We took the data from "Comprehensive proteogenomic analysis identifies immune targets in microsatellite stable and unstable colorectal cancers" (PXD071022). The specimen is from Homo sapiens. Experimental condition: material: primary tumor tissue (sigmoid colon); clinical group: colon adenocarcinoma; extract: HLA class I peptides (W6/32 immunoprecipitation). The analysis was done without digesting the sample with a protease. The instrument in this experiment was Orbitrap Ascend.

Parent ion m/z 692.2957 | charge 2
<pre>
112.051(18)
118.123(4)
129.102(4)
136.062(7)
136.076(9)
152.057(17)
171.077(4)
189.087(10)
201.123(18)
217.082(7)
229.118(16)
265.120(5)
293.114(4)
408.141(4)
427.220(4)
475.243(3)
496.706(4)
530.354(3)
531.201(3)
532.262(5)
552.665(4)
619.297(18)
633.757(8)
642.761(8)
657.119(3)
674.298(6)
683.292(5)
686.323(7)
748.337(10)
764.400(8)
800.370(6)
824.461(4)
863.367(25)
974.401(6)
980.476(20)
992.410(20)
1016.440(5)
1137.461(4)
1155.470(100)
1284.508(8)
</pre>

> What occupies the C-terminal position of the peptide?
That is tyrosine (Y).

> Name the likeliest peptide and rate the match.
VEYEDESGHRY
Conf.: 99%

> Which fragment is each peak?
ion	m/z
y3	475.243
y4	532.262
y5	619.297
y6	748.337
y7	863.367
y8	992.410
y8²⁺	496.706
y9	1155.470
y10	1284.508
y10²⁺	642.761
b2	229.118
y8-H2O	974.401
y9-H2O	1137.461
y10-H2O²⁺	633.757
a2	201.123
prec-H2O²⁺	683.292
internal ES-CO	189.087
internal ES	217.082
internal EY-CO	265.120
internal EY	293.114
internal YED	408.141
immonium Y	136.076

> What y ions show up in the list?
y3, y4, y5, y6, y7, y8, y9 and y10.

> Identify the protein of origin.
Golgi-associated PDZ and coiled-coil motif-containing protein (GOPC, Q9HD26), residues 381 to 391.

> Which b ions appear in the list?
b2.

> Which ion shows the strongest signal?
At m/z 1155.470 the ion is y9, which denotes the last 9 residues (YEDESGHRY), charge 1+.